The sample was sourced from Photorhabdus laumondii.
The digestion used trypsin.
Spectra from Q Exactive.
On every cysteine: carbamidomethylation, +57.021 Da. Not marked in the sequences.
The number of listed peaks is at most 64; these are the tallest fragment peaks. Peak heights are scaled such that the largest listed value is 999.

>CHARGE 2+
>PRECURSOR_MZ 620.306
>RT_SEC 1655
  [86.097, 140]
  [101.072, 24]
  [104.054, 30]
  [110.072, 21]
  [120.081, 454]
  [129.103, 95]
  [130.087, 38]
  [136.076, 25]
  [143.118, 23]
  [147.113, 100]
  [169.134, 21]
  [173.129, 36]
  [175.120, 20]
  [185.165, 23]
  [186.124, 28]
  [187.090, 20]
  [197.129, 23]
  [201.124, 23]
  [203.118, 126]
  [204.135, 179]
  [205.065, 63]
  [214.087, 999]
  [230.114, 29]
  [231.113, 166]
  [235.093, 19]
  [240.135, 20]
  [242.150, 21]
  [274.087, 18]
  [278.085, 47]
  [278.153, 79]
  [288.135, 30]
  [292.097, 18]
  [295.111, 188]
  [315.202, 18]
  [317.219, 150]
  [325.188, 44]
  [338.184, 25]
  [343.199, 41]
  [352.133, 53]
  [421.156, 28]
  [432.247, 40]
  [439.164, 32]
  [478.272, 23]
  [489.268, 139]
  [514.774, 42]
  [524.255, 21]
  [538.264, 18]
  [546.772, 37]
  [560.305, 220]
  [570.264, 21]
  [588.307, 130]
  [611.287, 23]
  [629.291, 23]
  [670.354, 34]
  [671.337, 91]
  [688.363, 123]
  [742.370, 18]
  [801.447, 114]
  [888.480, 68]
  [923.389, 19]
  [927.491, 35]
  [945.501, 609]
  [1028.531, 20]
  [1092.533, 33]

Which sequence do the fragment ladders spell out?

With m/z 620.306 and charge 2+, the precursor has a neutral mass of 1238.597 Da.

The y ladder begins at 19.018 (water plus a proton) and is read from the C-terminus:
y1 147.113: +128.095 = K
y2 204.135: +57.022 = G
y3 317.219: +113.084 = L/I
y4 432.247: +115.028 = D
y5 489.268: +57.021 = G
y6 560.305: +71.037 = A
y7 688.363: +128.058 = Q
y8 801.447: +113.084 = L/I
y9 888.480: +87.033 = S
y10 945.501: +57.021 = G
y11 1092.533: +147.032 = M(+15.99)
From the end of the y ladder to the whole peptide (MH+): 147.07 = F

Series: b; read from: N-terminus; start: a proton (1.007):
b2 295.111: +294.104 = maybe F + M(+15.99), or M + Y; order not shown
b3 352.133: +57.022 = G
b4 439.164: +87.031 = S
b(n) 923.389: +484.225 = an unresolved gap
Spacing between the final b ion and MH+ minus water: 298.21 = an unresolved gap

The peptide assignment is FM[Oxidation]GSLQAGDLGK, for which the calculated mass is 1238.597 Da. These steps cannot tell L from I.

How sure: high
Identified fragments:
147.11	y1
204.14	y2
317.22	y3
432.25	y4
489.27	y5
560.31	y6
688.36	y7
801.45	y8
888.48	y9
945.50	y10
1092.53	y11
546.77	y11(2+)
295.11	b2
352.13	b3
439.16	b4
923.39	b9
129.10	y1-H2O
130.09	y1-NH3
186.12	y2-H2O
670.35	y7-H2O
671.34	y7-NH3
927.49	y10-H2O
1028.53	y11-CH4SO
514.77	y11-CH4SO(2+)
538.26	y11-NH3(2+)
231.11	b2-CH4SO
288.14	b3-CH4SO
421.16	b4-H2O
588.31	p-CH4SO(2+)
173.13	int(SL-CO)
201.12	int(SL)
205.07	int(M[Oxidation]G)
242.15	int(LQ)
274.09	int(M[Oxidation]GS-H2O)
292.10	int(M[Oxidation]GS)
86.10	Imm-L/I
101.07	Imm-Q
104.05	Imm-M
120.08	Imm-F